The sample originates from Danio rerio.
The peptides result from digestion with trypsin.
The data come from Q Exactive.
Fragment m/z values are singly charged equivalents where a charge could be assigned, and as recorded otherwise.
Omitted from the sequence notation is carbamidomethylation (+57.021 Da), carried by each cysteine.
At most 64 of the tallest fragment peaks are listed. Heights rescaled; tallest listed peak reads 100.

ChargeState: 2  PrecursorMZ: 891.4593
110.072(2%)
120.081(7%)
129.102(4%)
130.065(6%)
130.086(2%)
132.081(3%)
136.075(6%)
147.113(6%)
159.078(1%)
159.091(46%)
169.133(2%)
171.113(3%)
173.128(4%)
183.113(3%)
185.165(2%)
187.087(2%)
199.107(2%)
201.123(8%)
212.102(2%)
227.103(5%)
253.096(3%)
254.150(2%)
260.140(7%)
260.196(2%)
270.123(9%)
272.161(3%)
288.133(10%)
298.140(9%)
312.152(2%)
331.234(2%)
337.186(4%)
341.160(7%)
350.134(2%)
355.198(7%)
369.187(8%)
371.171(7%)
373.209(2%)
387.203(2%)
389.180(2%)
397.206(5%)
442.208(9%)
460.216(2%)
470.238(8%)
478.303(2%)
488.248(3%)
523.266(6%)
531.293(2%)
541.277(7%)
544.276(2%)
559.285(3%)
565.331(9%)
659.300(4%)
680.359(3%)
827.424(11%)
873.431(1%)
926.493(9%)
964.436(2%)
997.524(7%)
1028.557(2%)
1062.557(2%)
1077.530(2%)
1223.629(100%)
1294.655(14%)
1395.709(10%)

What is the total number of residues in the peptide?
16 amino acid residues.

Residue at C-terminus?
Lysine [K].

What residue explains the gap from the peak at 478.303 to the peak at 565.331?
The gap equals 87.028 and corresponds to serine (S), which has a residue mass of 87.032.

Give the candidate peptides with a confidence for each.
VTWTAPEAVFDSFALK (confidence 99%)

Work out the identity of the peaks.
147.113 is y1 +K; 260.196 is y2 +L; 331.234 is y3 +A; 478.303 is y4 +F; 565.331 is y5 +S; 680.359 is y6 +D; 827.424 is y7 +F; 926.493 is y8 +V; 997.524 is y9 +A; 1223.629 is y11 +PE; 1294.655 is y12 +A; 1395.709 is y13 +T; 201.123 is b2 +VT; 387.203 is b3 +W; 488.248 is b4 +T; 559.285 is b5 +A; 129.102 is y1-H2O; 130.086 is y1-NH3; 183.113 is b2-H2O; 369.187 is b3-H2O; 470.238 is b4-H2O; 541.277 is b5-H2O; 173.128 is a2; 531.293 is a5; 171.113 is int AV; 199.107 is int PE-CO; 227.103 is int PE; 260.140 is int TW-CO; 270.123 is int TW-H2O; 288.133 is int TW; 298.140 is int APE; 350.134 is int FDS; 371.171 is int TWT-H2O; 389.180 is int TWT; 397.206 is int PEAV; 460.216 is int TWTA; 544.276 is int PEAVF; 659.300 is int PEAVFD; 120.081 is Imm-F; 159.091 is Imm-W

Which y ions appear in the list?
y1, y2, y3, y4, y5, y6, y7, y8, y9, y11, y12 and y13.

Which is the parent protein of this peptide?
Tenascin isoform X1 (tncb, A0AC58JH92), residues 1248 to 1263.

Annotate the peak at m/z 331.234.
m/z 331.234 is y3: the last 3 residues (ALK), charge 1+.

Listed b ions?
b2, b3, b4 and b5.